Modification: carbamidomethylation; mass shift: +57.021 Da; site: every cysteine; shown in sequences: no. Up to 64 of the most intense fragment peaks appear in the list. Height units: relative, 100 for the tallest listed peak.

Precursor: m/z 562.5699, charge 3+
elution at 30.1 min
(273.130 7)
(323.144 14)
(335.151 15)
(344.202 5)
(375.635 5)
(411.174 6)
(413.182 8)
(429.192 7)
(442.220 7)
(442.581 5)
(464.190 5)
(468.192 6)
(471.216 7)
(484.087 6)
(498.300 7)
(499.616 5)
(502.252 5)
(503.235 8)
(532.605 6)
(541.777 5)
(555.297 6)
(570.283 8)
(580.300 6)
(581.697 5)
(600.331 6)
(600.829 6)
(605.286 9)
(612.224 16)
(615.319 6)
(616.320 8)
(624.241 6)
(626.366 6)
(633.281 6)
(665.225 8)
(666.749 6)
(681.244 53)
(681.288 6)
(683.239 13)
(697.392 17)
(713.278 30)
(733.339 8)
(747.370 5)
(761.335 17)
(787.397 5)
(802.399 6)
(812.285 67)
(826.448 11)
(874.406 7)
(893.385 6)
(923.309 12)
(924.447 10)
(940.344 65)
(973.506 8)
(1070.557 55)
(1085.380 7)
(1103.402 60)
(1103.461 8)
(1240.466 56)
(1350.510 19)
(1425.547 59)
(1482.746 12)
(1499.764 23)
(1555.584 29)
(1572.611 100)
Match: IFGQHYQMGCECR - almost certain, 99%
Mods: only the fixed ones
Formula: C70H104N22O21S3
Calculated monoisotopic mass: 1684.6909 Da
Mass error: -1.8 ppm
Explained intensity: 59%
Observed mass: 1684.688 Da
Peak annotations: 323.144 (int GQH), 335.151 (y2+), 464.190 (y3+), 503.235 (b8++), 612.224 (y9-NH3++), 681.244 (y5+), 713.278 (y11++), 812.285 (y6+), 923.309 (y7-NH3+), 940.344 (y7+), 1103.402 (y8+), 1240.466 (y9+), 1350.510 (y10-H2O+), 1425.547 (y11+), 1555.584 (y12-NH3+), 1572.611 (y12+)
Looks chimeric with: GKWDKPFEAQLTHK, 3+, precursor 562.30. Ions: 498.300 (y4+), 626.366 (y5+), 826.448 (y7+), 973.506 (y8+), 1070.557 (y9+), 1499.764 (y12+)

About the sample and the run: The enzyme used for digestion was trypsin. The instrument in this experiment was timsTOF Pro.